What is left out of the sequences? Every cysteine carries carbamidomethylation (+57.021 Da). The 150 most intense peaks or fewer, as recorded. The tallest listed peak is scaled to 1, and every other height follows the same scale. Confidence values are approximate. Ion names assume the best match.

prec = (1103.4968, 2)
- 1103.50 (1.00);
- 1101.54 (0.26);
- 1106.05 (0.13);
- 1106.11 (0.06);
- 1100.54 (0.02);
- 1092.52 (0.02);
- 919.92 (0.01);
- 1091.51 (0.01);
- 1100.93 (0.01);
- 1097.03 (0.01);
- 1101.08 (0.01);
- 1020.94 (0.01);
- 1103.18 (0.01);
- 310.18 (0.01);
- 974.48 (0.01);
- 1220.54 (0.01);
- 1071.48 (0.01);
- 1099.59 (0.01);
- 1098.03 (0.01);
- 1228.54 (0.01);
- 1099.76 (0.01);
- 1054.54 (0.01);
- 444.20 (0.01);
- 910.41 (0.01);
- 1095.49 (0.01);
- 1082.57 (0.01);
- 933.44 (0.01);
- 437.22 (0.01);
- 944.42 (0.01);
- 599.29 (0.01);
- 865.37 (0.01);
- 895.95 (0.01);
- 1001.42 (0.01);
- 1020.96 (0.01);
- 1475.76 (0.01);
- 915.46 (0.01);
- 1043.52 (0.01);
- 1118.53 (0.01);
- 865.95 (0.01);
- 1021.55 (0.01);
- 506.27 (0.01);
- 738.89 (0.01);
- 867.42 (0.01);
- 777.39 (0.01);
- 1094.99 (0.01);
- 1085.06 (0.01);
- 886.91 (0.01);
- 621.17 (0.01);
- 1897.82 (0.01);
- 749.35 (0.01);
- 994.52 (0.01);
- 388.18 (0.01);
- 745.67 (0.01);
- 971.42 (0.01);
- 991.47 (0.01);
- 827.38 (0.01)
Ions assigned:
310.18 y2+ +YK
1228.54 y10+
865.37 b7+
1094.99 p-NH3++
1103.50 p++
1095.49 p-NH3++ iso1
Best candidate: TFDMIQEISESENKEDYK - 0.60

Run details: Source organism: Arabidopsis thaliana. Protease used: trypsin. Instrument: maXis.